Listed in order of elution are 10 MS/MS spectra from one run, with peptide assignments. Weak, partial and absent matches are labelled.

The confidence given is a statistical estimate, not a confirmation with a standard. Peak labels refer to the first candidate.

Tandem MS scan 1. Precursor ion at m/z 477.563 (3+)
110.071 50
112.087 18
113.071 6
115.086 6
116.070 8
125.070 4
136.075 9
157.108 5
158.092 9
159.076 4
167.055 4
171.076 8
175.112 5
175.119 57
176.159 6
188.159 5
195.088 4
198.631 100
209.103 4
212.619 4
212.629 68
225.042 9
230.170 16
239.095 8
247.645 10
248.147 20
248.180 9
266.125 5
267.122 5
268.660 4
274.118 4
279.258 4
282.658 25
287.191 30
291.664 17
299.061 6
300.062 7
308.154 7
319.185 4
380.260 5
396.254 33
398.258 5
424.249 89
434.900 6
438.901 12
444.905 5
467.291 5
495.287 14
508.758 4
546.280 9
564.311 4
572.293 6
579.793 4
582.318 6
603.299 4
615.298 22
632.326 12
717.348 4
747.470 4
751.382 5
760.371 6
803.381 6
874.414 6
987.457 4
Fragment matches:
  424.249 b2
  212.629 b2++
  175.119 y1
  110.071 imm. H
  396.254 a2
  287.191 b1
  282.658 b4-H2O++
  248.147 b3++
  112.087 imm. R-NH3
  291.664 b4++
  230.170 intact tag
  495.287 b3
  247.645 y3++
  158.092 y1-NH3
  136.075 imm. Y
  582.318 b4
  467.291 a3
  157.108 y1-H2O
  444.905 precursor-H3PO4+++
  751.382 y6-H3PO4
  209.103 int(HA)
  579.793 b9-H3PO4++
  564.311 b4-H2O
  159.076 int(AS)
Proposed peptide: [TMT6plex]-GHASTSS[Phospho]YRR, probability 60%; [TMT6plex]-GHASTS[Phospho]SYRR, probability 25%; [TMT6plex]-GHAST[Phospho]SSYRR, probability 15%
The doubt is over which residue is modified.

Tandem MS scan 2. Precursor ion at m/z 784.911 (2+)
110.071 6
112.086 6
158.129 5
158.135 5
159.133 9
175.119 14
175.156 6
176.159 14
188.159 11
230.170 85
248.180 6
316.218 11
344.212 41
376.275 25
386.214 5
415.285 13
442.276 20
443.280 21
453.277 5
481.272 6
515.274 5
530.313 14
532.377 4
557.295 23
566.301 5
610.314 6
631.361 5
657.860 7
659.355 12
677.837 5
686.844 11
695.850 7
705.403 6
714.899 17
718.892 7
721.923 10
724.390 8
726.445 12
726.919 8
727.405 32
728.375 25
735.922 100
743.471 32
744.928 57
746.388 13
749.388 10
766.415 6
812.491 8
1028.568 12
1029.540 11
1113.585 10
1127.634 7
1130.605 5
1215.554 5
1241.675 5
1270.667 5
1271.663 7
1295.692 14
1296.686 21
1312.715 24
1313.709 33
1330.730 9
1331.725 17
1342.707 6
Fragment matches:
  735.922 precursor-H3PO4++
  230.170 intact tag
  344.212 b1
  743.471 y4
  376.275 y1
  728.375 b5-H3PO4
  443.280 b2
  530.313 b3
  415.285 a2
  659.355 b4
  1028.568 y7-H3PO4
  726.445 y4-NH3
  316.218 a1
  812.491 y5-H3PO4
  1127.634 y8-H3PO4
  112.086 imm. R-NH3
  631.361 a4
  532.377 y2
Proposed peptide: [TMT6plex]-NVSES[Phospho]PNRK[TMT6plex], probability 99%
Intensity explained: 45%
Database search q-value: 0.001

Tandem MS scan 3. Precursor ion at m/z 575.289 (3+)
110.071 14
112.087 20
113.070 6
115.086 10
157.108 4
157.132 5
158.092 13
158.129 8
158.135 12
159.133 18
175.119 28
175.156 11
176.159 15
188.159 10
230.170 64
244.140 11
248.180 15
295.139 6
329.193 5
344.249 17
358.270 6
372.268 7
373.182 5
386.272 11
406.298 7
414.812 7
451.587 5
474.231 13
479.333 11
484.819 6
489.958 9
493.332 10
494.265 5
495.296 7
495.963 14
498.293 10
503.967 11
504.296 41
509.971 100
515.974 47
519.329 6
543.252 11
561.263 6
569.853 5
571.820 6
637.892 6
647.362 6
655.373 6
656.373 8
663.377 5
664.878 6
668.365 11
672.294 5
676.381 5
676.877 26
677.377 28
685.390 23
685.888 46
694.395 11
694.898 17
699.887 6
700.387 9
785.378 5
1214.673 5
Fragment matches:
  230.170 intact tag
  175.119 y1
  112.087 imm. R-NH3
  158.092 y1-NH3
  474.231 y4-H3PO4
  386.272 b1
  244.140 y2-H3PO4
  493.332 b4++
  372.268 b2++
  358.270 a1
  484.819 b4-NH3++
  373.182 y3-H3PO4
  157.108 y1-H2O
Proposed peptide: [TMT6plex]-RK[TMT6plex]LES[Phospho]TES[Phospho]R, probability 85%
Intensity explained: 22%
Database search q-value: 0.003

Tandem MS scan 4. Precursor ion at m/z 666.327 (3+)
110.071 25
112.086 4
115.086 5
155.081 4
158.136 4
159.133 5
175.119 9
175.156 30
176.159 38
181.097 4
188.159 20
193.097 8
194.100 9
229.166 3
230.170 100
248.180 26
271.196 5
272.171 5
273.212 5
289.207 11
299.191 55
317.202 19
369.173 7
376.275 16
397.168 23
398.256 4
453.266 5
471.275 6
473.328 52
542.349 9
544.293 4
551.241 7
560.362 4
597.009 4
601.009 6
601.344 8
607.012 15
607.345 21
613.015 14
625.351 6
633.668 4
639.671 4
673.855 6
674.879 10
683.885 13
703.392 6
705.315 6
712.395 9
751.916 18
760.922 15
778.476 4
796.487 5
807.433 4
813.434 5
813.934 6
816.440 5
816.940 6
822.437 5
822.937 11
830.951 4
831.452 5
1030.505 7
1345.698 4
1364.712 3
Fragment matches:
  230.170 intact tag
  473.328 y2
  397.168 b1
  607.345 b5-H3PO4
  751.916 y13-H3PO4++
  376.275 y1
  674.879 y11-H3PO4++
  542.349 y3-H2O
  551.241 b3
  369.173 a1
  703.392 y12-H3PO4++
  705.315 b5
  453.266 b3-H3PO4
  796.487 y5-NH3
  272.171 y3-NH3++
  560.362 y3
  633.668 precursor-H3PO4+++
  112.086 imm. R-NH3
  398.256 y5-H2O++
Proposed peptide: [TMT6plex]-S[Phospho]PGPGPSQS[Phospho]PRSPK[TMT6plex], probability 55%; [TMT6plex]-S[Phospho]PGPGPS[Phospho]QSPRSPK[TMT6plex], probability 35%; [TMT6plex]-S[Phospho]PGPGPSQSPRS[Phospho]PK[TMT6plex], probability 10%
The doubt is over which residue is modified.

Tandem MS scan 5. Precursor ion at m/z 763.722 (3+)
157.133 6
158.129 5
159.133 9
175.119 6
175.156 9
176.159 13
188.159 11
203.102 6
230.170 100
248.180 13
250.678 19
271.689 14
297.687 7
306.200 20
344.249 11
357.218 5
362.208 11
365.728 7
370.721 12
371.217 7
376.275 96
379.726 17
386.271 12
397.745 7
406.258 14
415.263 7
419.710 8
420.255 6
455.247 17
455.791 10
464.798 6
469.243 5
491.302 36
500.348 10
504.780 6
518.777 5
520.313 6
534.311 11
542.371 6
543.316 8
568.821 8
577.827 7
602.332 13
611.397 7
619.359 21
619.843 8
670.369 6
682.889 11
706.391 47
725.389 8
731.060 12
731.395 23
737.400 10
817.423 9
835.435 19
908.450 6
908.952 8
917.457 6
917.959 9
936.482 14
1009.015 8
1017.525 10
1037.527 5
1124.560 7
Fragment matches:
  230.170 intact tag
  376.275 y1
  706.391 y4
  491.302 y2
  731.395 precursor-H3PO4+++ M+1
  619.359 y3
  306.200 b3-H3PO4++
  835.435 y5
  271.689 b2++
  936.482 y6
  602.332 y3-NH3
  370.721 b4-H3PO4++
  731.060 precursor-H3PO4+++
  386.271 b1
  534.311 b7-H3PO4++
  817.423 y5-H2O
  419.710 b4++
  908.952 b14-H3PO4++ M+1
  577.827 b8-H3PO4++
  611.397 b3-H3PO4
  1124.560 y8
  908.450 b14-H3PO4++
  420.255 b5-H3PO4++
  203.102 int(TT)
  542.371 b2
  1037.527 y7
  518.777 b6++
  469.243 b5++
Proposed peptide: [TMT6plex]-RRS[Phospho]EVVESTTESQDK[TMT6plex], probability 99%
Intensity explained: 62%
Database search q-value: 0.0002

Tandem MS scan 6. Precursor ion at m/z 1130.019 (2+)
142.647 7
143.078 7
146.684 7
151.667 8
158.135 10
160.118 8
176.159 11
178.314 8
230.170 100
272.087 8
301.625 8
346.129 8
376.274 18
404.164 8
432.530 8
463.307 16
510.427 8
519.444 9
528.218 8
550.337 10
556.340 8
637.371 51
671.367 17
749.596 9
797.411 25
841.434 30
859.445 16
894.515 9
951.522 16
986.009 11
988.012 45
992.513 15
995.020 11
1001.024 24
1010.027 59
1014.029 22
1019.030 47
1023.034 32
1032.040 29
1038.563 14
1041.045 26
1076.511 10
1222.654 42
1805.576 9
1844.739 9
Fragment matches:
  230.170 intact tag
  637.371 y4
  1222.654 y11
  376.274 y1
  671.367 b4-H3PO4
  463.307 y2
  951.522 y8
  1038.563 y9
  550.337 y3
  894.515 y7
  556.340 b3-H3PO4
Proposed peptide: [TMT6plex]-T[Phospho]SRDTS[Phospho]PSSGSAVSSSK[TMT6plex], probability 30%; [TMT6plex]-TS[Phospho]RDTS[Phospho]PSSGSAVSSSK[TMT6plex], probability 30%; [TMT6plex]-T[Phospho]SRDTSPS[Phospho]SGSAVSSSK[TMT6plex], probability 10%; [TMT6plex]-TS[Phospho]RDTSPS[Phospho]SGSAVSSSK[TMT6plex], probability 10%
The doubt is over which residue is modified.

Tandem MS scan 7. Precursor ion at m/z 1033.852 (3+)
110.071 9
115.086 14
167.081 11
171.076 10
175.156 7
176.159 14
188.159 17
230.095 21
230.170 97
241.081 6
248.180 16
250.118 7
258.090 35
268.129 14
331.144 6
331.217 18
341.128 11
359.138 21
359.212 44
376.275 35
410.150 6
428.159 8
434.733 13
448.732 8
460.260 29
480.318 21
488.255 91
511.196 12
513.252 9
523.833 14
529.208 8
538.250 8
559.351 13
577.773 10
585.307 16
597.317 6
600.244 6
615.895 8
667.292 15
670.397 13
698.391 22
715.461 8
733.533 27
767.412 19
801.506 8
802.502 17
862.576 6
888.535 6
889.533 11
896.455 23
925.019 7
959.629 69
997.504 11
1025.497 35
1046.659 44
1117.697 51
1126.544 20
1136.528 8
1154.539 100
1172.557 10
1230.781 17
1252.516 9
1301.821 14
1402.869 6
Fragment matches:
  1154.539 b8-H3PO4
  230.170 intact tag
  488.255 b2
  959.629 y4
  1117.697 y6
  359.212 b1
  1046.659 y5
  258.090 int(PC[Carbamidomethyl])
  1025.497 b7-H3PO4
  376.275 y1
  460.260 a2
  733.533 y2
  896.455 b6-H3PO4
  698.391 b4
  359.138 int(PC[Carbamidomethyl]T)
  230.095 int(PC[Carbamidomethyl]-CO)
  480.318 y4++
  767.412 b5-H3PO4
  331.217 a1
  1230.781 y7
  585.307 b3
  1301.821 y8
  523.833 y5++
  670.397 a4
  559.351 y6++
  341.128 int(PC[Carbamidomethyl]T-H2O)
  1252.516 b8
  615.895 y7++
  1402.869 y9
  862.576 y3
Proposed peptide: [TMT6plex]-EEPLS[Phospho]EEEPC[Carbamidomethyl]TSTAIASPEK[TMT6plex]K[TMT6plex], probability 99%
Intensity explained: 73%

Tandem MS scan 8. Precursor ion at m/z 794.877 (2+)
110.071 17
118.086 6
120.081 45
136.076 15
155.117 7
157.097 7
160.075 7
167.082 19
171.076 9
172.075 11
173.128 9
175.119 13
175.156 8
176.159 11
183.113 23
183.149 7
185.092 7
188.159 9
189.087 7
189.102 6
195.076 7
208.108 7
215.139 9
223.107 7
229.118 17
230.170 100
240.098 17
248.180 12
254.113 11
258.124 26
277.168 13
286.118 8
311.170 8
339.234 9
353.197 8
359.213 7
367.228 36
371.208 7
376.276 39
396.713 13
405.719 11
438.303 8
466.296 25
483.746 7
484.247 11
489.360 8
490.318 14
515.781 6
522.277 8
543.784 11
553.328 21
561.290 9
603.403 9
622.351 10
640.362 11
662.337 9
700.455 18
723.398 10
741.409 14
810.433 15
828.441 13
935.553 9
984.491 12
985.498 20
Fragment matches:
  230.170 intact tag
  120.081 imm. F
  367.228 b1
  466.296 b2
  553.328 b3
  229.118 y2-H2O
  110.071 imm. H
  810.433 b6-H2O
  741.409 b5
  828.441 b6
  984.491 b8-H3PO4
  405.719 b6-H2O++
  640.362 b4
  622.351 b4-H2O
  723.398 b5-H2O
  339.234 a1
  438.303 a2
  118.086 y1
Proposed peptide: [TMT6plex]-HVSSTSSS[Phospho]FLEV, probability 55%; [TMT6plex]-HVSSTSS[Phospho]SFLEV, probability 25%; [TMT6plex]-HVSSTS[Phospho]SSFLEV, probability 15%
The doubt is over which residue is modified.

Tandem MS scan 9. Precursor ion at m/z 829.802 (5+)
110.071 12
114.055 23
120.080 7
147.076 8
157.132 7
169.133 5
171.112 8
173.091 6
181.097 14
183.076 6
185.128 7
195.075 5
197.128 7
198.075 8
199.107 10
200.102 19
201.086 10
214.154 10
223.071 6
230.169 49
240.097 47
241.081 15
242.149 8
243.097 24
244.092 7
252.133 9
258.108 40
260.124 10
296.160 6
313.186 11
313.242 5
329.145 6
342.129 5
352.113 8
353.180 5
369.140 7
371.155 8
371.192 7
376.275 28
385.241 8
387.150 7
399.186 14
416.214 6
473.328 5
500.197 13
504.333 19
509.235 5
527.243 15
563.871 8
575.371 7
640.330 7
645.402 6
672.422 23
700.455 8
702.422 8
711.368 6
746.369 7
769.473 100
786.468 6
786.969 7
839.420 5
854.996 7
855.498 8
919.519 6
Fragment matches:
  769.473 y5
  230.169 intact tag
  376.275 y1
  243.097 b2
  114.055 b1
  672.422 y4
  504.333 y2
  527.243 int(PTAEQ)
  399.186 int(EPTA)
  500.197 b4
  110.071 imm. H
  313.186 int(QLA)
  563.871 y6++
  855.498 y11-H3PO4++ M+1
  385.241 y5++
  702.422 y8++
  371.155 b3
  387.150 int(EQE)
  369.140 int(EQE-H2O)
  575.371 y3
  371.192 int(EQL)
  640.330 int(PTAEQL)
  786.969 y10-H3PO4++ M+1
  854.996 y11-H3PO4++
  645.402 y7++
  329.145 int(AEQ)
  919.519 y12-H3PO4++
  786.468 y10-H3PO4++
  353.180 int(EQL-H2O)
Proposed peptide: [Acetyl]-AEQEPTAEQLAQIAAENEEDEHS[Phospho]VNYK[TMT6plex]PPAQK[TMT6plex], probability 90%
Intensity explained: 57%

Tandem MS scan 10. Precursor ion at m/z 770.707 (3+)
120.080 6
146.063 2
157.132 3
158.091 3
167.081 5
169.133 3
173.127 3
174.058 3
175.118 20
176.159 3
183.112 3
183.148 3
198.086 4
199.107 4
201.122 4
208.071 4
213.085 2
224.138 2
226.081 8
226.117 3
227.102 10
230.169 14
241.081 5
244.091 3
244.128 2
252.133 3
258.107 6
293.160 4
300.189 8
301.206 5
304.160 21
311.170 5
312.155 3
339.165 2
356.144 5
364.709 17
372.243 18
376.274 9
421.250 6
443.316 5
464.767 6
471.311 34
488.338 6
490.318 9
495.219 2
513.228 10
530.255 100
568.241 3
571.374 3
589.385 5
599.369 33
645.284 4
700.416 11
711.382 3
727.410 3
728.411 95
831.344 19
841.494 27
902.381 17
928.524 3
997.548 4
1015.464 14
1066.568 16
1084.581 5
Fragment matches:
  530.255 y4
  728.411 b5
  471.311 b3
  599.369 b4
  841.494 b6
  304.160 y2
  175.118 y1
  831.344 y7
  372.243 b2
  902.381 y8
  1015.464 y9
  230.169 intact tag
  700.416 a5
  227.102 int(PE)
  513.228 y4-NH3
  258.107 int(QE)
  1084.581 b9-H3PO4
  301.206 b1
  443.316 a3
  356.144 int(PEE)
  201.122 int(LS)
  645.284 y5
  997.548 b8-H3PO4
  199.107 int(PE-CO)
  158.091 y1-NH3
  571.374 a4
  928.524 b7
  183.112 int(LS-H2O)
  173.127 int(LS-CO)
  711.382 b5-NH3
  213.085 int(DP)
Proposed peptide: [TMT6plex]-AAVQELSS[Phospho]SILAGEDPEER, probability 55%; [TMT6plex]-AAVQELSSS[Phospho]ILAGEDPEER, probability 40%
The doubt is over which residue is modified.

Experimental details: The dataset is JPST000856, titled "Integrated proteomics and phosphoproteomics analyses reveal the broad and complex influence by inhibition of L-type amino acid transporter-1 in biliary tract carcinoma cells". The sample was obtained from Homo sapiens. Sample details: strain: KKU-213; material: biliary tract cancer cells; extract: IMAC phosphopeptide enrichment. Protein digestion was performed with trypsin. MS used: Q Exactive.